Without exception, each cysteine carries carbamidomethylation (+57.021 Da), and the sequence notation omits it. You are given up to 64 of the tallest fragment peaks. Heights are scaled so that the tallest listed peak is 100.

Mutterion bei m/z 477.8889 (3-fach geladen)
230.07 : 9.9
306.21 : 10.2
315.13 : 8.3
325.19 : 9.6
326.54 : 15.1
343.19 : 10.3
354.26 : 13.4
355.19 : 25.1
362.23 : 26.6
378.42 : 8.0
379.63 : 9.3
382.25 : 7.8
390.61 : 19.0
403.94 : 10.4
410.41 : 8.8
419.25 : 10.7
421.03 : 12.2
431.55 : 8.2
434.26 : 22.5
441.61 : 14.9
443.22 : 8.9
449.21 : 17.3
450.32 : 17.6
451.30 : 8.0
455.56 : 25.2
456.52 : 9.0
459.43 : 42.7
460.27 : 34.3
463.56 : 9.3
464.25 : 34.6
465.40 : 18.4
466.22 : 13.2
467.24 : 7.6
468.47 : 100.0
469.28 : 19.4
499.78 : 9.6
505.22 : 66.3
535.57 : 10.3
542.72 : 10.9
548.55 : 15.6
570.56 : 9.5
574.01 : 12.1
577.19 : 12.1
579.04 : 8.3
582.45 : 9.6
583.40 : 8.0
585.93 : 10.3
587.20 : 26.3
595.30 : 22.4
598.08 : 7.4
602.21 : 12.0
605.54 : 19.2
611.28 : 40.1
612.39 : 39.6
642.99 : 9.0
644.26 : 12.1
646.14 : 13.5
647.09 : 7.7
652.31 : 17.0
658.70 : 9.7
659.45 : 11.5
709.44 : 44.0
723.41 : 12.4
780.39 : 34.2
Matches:
1) ICSYAQGFAQMR 0.99
Chemical formula: C61H94N18O18S2
Theoretical neutral mass: 1430.6435 Da
Mass error: +1.0 ppm
Bond coverage: 6 of 11
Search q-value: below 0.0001
From protein: 6-phosphogluconate dehydrogenase, decarboxylating (gnd, Q931R3)
Protein positions: 329-340
Precursor neutral mass: 1430.645 Da
Residues whose order the peaks leave open: I1-A5, M11-R12
Matched peaks:
230.07 : 9.9 (none)
306.21 : 10.2 (y2)
315.13 : 8.3 (none)
325.19 : 9.6 (none)
326.54 : 15.1 (none)
343.19 : 10.3 (b3-H2O)
354.26 : 13.4 (none)
355.19 : 25.1 (y6^2+)
362.23 : 26.6 (b6^2+)
378.42 : 8.0 (none)
379.63 : 9.3 (none)
382.25 : 7.8 (none)
390.61 : 19.0 (none)
403.94 : 10.4 (none)
410.41 : 8.8 (none)
419.25 : 10.7 (y7^2+)
421.03 : 12.2 (none)
431.55 : 8.2 (none)
434.26 : 22.5 (y3)
441.61 : 14.9 (none)
443.22 : 8.9 (none)
449.21 : 17.3 (none)
450.32 : 17.6 (none)
451.30 : 8.0 (none)
455.56 : 25.2 (none)
456.52 : 9.0 (none)
459.43 : 42.7 (none)
460.27 : 34.3 (none)
463.56 : 9.3 (none)
464.25 : 34.6 (b8^2+)
465.40 : 18.4 (none)
466.22 : 13.2 (none)
467.24 : 7.6 (none)
468.47 : 100.0 (none)
469.28 : 19.4 (none)
499.78 : 9.6 (b9^2+)
505.22 : 66.3 (y4)
535.57 : 10.3 (none)
542.72 : 10.9 (none)
548.55 : 15.6 (none)
570.56 : 9.5 (none)
574.01 : 12.1 (none)
577.19 : 12.1 (none)
579.04 : 8.3 (none)
582.45 : 9.6 (none)
583.40 : 8.0 (none)
585.93 : 10.3 (none)
587.20 : 26.3 (none)
595.30 : 22.4 (b5)
598.08 : 7.4 (none)
602.21 : 12.0 (none)
605.54 : 19.2 (none)
611.28 : 40.1 (none)
612.39 : 39.6 (none)
642.99 : 9.0 (none)
644.26 : 12.1 (none)
646.14 : 13.5 (none)
647.09 : 7.7 (none)
652.31 : 17.0 (y5)
658.70 : 9.7 (none)
659.45 : 11.5 (none)
709.44 : 44.0 (y6)
723.41 : 12.4 (b6)
780.39 : 34.2 (b7)

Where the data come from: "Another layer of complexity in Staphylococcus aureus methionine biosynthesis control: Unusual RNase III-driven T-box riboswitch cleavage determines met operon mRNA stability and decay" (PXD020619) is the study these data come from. The material is from Staphylococcus aureus subsp. aureus str. Newman. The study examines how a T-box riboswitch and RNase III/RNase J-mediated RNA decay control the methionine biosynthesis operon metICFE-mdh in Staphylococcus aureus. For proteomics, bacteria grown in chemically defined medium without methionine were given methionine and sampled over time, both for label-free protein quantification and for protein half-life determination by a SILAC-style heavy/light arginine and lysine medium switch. The proteins underwent trypsin digestion. The technique used to fragment the peptides was CID. Expect fragment mass errors of up to 0.5 m/z.